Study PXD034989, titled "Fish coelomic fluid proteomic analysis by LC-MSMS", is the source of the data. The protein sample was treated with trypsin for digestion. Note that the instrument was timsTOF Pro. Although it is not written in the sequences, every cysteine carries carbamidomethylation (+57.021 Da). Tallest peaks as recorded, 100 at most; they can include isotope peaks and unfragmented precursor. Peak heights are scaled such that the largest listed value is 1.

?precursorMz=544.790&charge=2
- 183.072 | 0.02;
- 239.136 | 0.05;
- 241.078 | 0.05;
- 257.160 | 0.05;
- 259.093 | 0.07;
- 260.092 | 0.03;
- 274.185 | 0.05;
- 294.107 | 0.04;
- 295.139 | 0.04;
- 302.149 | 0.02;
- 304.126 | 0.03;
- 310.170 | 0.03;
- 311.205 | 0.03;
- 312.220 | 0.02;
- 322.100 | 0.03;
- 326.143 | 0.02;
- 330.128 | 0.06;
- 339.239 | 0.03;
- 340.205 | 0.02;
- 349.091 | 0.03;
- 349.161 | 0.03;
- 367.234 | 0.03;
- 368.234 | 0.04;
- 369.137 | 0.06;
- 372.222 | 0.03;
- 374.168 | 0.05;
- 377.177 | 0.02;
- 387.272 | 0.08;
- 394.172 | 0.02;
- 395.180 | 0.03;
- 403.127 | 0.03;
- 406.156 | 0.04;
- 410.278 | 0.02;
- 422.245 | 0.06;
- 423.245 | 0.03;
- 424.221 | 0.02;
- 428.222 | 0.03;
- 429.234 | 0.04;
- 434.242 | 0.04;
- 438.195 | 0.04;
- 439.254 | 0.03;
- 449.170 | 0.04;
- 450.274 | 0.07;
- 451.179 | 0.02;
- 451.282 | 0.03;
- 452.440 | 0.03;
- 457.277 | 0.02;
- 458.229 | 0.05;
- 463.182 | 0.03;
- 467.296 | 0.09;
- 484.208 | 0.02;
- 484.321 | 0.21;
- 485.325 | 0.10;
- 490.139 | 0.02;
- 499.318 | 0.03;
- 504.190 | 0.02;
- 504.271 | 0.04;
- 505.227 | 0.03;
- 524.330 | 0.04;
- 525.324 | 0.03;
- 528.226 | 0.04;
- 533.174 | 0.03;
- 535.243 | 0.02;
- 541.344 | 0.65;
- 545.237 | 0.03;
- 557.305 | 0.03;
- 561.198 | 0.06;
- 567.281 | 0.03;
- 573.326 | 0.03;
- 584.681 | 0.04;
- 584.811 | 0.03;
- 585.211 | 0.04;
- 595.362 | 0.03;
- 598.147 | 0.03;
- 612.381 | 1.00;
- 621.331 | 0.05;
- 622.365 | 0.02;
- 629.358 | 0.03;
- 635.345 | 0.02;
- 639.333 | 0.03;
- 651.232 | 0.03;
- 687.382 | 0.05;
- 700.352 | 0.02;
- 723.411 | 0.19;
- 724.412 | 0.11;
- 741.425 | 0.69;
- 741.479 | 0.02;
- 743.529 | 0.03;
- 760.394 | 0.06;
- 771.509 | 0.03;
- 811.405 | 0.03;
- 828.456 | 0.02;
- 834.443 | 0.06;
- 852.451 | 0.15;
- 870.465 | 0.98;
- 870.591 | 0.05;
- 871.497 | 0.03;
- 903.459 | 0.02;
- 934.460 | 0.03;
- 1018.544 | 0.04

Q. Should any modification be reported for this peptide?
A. No, nothing to report.

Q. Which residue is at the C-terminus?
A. Arginine, symbol R.

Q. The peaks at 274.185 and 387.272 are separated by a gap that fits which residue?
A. The step is 113.087; leucine or isoleucine (L/I) has residue mass 113.084 and matches it.

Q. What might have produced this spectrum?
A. AFEEAGPIVR (confidence 0.99)

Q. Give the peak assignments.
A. y2 (274.185); y3 (387.272); y4 (484.321); y5 (541.344); y6 (612.381); y7 (741.425); y8 (870.465); y2-NH3 (257.160); y4-NH3 (467.296); y6-NH3 (595.362); y7-H2O (723.411); y8-H2O (852.451); int(EE) (259.093); int(EEA) (330.128); int(GPIV) (367.234); y4 M+1 (485.325); y7-H2O M+1 (724.412)

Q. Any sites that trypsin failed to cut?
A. Missed sites: 0.

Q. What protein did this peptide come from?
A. Complement C3 (c3, P98093, Oncorhynchus mykiss), residues 1220 to 1229; number of other genes with the same peptide: 13.

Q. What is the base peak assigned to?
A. m/z 612.381 represents y6, namely the last 6 residues (AGPIVR), charge 1+.

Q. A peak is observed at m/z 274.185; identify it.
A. That peak, m/z 274.185, is y2: the last 2 residues (VR), charge 1+.